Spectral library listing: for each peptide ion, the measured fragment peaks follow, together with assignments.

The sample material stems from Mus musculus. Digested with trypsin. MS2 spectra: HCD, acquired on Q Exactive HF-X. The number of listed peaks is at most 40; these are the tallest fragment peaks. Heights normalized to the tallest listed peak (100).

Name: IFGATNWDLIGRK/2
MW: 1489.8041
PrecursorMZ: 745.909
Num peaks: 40
115.087 13
120.081 75 imm F
129.102 18 y1-H2O
136.076 16
147.113 15 y1
185.165 14
205.098 12 internal FG
215.139 20
226.119 33
233.165 100 a2
243.133 22
261.160 36 b2
318.181 44 b3
339.203 11
360.235 35 y3
361.226 11
373.209 62
473.319 15 y4
486.291 19
551.804 10 y9++
586.326 11
586.421 27
587.322 13 y10++
615.833 33 y11++
680.862 11
686.406 15
689.370 44 y12++
701.430 31 y6
833.479 19
887.513 31 y7
888.527 11
946.559 11
1001.553 31 y8
1085.570 7 y9-NH3
1102.594 46 y9
1171.677 10
1173.643 14 y10
1213.639 9 y11-NH3
1230.658 75 y11
1377.725 12 y12
ID confidence: 0.99